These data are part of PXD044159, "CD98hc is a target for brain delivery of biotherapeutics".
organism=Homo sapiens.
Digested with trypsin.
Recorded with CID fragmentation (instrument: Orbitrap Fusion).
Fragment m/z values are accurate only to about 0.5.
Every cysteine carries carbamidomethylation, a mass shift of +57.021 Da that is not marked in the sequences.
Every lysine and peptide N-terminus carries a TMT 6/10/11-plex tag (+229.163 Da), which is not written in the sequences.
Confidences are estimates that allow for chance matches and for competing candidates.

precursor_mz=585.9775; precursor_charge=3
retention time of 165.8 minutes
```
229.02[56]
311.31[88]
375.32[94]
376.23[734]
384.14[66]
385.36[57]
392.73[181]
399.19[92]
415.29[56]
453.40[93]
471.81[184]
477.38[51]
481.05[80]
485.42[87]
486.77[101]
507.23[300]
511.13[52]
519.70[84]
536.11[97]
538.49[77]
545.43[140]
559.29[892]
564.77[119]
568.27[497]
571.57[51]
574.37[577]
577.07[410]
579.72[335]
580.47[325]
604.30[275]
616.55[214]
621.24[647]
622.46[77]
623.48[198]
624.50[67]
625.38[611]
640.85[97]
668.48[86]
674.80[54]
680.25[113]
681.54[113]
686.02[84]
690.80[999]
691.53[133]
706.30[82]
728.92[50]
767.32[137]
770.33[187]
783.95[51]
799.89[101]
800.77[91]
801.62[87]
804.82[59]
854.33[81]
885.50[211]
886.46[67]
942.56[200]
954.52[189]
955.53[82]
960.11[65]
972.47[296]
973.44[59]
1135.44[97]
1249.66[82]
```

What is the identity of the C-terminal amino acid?
It is lysine (K).

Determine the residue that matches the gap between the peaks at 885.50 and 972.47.
A residue mass of 87.03, that of serine (S), matches the observed gap of 86.97.

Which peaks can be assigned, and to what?
311.31,y3²⁺
376.23,y1
392.73,y4²⁺
486.77,b6²⁺
507.23,y2
559.29,b7-H2O²⁺
568.27,b7²⁺
604.30,y3-NH3
616.55,b8-H2O²⁺
621.24,y3
623.48,b3
624.50,b3 iso1
625.38,b8²⁺
640.85,y8²⁺
690.80,b9²⁺
767.32,y4-NH3
770.33,b4
885.50,b5
886.46,b5 iso1
954.52,b6-H2O
955.53,b6-H2O iso1
972.47,b6
973.44,b6 iso1
1135.44,b7
1249.66,b8

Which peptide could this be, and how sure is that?
VFFFDSYNMK
Probability correct: 99%

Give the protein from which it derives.
Adhesion G protein-coupled receptor L4 (ADGRL4, Q9HBW9), residues 257 to 266.

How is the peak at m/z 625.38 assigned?
At m/z 625.38 the ion is b8²⁺, which denotes the first 8 residues (VFFFDSYN), charge 2+.

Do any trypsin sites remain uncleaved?
There are none.